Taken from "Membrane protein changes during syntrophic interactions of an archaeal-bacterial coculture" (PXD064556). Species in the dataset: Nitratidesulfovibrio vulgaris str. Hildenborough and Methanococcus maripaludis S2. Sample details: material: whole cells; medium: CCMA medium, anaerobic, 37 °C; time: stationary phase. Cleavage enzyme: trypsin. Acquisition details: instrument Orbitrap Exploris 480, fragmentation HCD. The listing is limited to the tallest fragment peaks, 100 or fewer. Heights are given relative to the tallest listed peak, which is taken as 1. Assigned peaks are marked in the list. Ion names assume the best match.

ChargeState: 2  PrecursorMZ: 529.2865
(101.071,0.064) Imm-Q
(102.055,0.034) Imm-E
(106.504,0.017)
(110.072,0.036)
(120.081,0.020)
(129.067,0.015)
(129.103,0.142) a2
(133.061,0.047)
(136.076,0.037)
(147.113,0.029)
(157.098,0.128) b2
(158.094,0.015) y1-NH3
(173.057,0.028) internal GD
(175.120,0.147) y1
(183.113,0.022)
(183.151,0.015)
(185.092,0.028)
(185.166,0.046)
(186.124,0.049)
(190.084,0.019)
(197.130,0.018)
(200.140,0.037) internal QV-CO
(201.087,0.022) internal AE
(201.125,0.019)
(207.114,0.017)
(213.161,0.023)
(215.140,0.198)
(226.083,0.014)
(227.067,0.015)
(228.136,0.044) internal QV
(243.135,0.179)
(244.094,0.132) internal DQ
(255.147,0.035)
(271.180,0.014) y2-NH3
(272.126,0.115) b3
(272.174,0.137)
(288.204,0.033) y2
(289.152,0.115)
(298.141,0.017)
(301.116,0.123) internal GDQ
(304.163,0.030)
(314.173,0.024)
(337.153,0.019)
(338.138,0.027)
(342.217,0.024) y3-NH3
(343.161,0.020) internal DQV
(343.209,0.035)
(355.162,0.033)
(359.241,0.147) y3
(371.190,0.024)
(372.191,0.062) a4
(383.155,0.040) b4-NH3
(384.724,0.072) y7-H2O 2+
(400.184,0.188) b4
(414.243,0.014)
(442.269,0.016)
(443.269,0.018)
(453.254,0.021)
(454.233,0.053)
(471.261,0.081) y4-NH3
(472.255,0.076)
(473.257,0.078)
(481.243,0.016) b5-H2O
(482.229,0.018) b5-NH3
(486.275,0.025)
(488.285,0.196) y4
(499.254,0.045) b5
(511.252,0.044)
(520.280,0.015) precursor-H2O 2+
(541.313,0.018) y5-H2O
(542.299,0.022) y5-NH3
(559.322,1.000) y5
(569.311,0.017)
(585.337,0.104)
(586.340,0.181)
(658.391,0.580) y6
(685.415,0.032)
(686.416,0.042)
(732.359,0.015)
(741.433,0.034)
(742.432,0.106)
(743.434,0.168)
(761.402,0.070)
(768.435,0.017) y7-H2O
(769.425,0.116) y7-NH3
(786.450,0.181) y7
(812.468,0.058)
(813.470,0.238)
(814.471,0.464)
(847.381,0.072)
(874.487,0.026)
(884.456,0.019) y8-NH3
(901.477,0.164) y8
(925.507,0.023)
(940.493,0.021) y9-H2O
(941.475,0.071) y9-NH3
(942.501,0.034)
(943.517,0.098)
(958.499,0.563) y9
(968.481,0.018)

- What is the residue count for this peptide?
  Its length is 10 residues.

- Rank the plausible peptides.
  VGDQVAEALR
Confidence: firm
Likely co-fragmented peptide: LEAGVIAEPR (2+), giving b2 243.135, y2 272.174, b3 314.173, y4 472.255, y5 585.337, y7 741.433, y8 812.468